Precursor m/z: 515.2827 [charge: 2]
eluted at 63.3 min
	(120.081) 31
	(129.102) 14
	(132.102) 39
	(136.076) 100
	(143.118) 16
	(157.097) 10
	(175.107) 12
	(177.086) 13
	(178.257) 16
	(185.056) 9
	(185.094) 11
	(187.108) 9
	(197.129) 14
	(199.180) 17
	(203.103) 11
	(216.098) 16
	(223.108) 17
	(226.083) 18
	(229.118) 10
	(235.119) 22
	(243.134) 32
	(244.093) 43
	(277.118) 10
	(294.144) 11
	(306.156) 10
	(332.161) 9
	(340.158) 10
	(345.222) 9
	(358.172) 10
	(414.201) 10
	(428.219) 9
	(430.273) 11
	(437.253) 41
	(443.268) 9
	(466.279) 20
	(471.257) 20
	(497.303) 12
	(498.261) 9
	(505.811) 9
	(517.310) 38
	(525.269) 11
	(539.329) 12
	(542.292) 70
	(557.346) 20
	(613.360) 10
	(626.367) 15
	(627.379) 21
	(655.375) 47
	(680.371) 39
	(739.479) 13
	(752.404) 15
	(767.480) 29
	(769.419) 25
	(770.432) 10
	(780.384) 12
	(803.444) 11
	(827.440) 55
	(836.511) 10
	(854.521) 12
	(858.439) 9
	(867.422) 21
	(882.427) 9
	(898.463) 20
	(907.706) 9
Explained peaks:
- 132.102: y1
- 358.172: b3
- 471.257: b4
- 542.292: b5
- 655.375: b6
- 769.419: b7
- 898.463: b8
- 243.134: y2-H2O
- 340.158: b3-H2O
- 525.269: b5-NH3
- 752.404: b7-NH3
- 627.379: a6
- 414.201: internal NDIA
Best match: KNDIAINEL, high
Elemental formula: C44H76N12O16
Share of listed intensity explained: 27%
Bonds covered: 6 of 8
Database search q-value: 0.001
Protein: 26S proteasome non-ATPase regulatory subunit 7 (PSMD7, P51665)
Protein positions: 103-111
Taxon: Homo sapiens
Observed mass: 1028.551 Da

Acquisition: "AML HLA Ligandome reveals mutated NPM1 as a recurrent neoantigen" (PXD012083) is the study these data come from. Material from Homo sapiens was analysed. Sample details: clinical group: acute myeloid leukemia; extract: HLA-bound peptides (immunoprecipitation). The spectra come from peptides that were not subjected to protease digestion. Tandem mass spectra were obtained by HCD.